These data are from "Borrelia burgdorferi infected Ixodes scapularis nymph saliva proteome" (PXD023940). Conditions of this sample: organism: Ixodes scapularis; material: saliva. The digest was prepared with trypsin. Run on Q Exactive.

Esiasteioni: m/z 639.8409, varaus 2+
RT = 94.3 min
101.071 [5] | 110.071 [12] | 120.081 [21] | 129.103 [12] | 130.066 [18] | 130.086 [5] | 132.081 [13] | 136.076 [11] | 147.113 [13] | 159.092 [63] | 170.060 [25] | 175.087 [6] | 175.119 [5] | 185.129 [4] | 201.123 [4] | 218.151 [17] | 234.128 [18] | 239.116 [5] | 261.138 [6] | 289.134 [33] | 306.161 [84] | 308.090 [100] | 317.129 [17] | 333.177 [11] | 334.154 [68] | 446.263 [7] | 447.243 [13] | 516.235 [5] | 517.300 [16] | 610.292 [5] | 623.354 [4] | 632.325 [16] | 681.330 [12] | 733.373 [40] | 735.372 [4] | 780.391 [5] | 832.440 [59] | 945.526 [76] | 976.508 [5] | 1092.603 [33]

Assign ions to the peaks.
147.113,y1 +K
218.151,y2 +A
333.177,y3 +D
446.263,y4 +L
517.300,y5 +A
632.325,y6 +D
733.373,y7 +T
832.440,y8 +V
945.526,y9 +I
1092.603,y10 +F
334.154,b2 +WF
447.243,b3 +I
129.103,y1-H2O
130.086,y1-NH3
201.123,y2-NH3
306.161,a2
185.129,int(AL)
120.081,F immonium
159.092,W immonium

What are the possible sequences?
WFIVTDALDAK
Certainty: 0.99

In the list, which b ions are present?
b2 and b3.

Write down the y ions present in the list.
y1, y2, y3, y4, y5, y6, y7, y8, y9 and y10.

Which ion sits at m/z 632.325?
The ion observed at m/z 632.325 is y6. It represents the last 6 residues (DALDAK), charge 1+.